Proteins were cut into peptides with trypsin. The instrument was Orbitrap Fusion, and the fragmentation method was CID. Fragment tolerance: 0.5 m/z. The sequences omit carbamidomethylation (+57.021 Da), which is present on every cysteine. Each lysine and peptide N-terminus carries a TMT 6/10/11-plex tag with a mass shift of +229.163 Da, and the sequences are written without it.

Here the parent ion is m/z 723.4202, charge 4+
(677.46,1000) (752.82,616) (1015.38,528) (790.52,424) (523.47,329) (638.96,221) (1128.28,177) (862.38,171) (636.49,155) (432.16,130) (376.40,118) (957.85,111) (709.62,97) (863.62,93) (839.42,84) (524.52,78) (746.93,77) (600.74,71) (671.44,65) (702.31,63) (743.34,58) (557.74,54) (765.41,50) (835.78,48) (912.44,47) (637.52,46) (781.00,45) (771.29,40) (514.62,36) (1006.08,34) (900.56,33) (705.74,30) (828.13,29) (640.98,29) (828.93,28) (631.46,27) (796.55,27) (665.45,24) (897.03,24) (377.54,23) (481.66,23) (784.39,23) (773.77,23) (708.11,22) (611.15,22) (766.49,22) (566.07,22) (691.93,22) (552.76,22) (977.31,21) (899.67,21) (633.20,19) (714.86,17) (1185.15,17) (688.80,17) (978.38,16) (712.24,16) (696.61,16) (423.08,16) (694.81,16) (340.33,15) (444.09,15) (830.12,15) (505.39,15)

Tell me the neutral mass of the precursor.
The m/z less the proton mass (1.00728), all multiplied by 4, is 2889.652 Da.

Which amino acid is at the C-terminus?
Lysine, K.

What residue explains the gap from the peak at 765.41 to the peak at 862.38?
Taking the difference yields 96.97, in agreement with proline (P), residue mass 97.05.

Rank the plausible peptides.
KEGKPTIVEEDDPELFK
Match confidence: 99%

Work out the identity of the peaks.
y1: 376.40
y2: 523.47
y3: 636.49
y4: 765.41
y5: 862.38
y5(2+): 432.16
b4(2+): 566.07
b8(2+): 771.29
b9(2+): 835.78
b11(2+): 957.85
b11(3+): 638.96
b12(2+): 1015.38
b12(3+): 677.46
b13(3+): 709.62
b14(2+): 1128.28
b14(3+): 752.82
b15(3+): 790.52
b16(3+): 839.42
y1 13C: 377.54
y2 13C: 524.52
y3 13C: 637.52
y4 13C: 766.49

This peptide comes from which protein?
DnaJ homolog subfamily C member 8 (DNAJC8, O75937), residues 143 to 159.